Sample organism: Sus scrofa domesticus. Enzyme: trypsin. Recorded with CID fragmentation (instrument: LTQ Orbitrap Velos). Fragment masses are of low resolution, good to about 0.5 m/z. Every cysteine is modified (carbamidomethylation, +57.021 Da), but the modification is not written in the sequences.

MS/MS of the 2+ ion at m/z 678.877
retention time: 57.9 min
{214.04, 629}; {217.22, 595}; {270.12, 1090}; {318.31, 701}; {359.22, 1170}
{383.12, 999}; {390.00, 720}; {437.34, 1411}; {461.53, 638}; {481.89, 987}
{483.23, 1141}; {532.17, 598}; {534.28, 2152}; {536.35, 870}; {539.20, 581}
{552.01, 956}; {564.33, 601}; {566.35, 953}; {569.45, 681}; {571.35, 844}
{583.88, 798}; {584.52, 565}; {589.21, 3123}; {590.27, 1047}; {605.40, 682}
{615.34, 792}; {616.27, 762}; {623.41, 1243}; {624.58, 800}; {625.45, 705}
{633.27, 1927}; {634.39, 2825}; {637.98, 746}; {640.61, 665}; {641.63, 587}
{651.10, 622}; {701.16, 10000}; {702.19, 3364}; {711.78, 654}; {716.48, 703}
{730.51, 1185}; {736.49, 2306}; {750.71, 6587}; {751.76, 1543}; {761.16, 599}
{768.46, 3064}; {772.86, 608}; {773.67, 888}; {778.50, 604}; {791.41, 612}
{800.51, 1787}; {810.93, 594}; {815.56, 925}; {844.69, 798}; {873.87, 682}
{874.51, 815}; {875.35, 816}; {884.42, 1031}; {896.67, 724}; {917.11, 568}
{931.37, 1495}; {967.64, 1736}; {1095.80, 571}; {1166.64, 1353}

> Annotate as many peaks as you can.
589.21	y7
768.46	b7
967.64	b10
1166.64	b12
483.23	b4
590.27	y7 isotope
566.35	b5-H2O
571.35	y7-H2O
874.51	y10
214.04	a2
532.17	y6

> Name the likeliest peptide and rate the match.
1. IQQLTALGAAQATA [99%]

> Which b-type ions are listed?
b4, b7, b10 and b12.

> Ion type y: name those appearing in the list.
y6, y7 and y10.

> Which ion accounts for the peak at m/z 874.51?
m/z 874.51 is due to y10, that is, the last 10 residues (TALGAAQATA), charge 1+.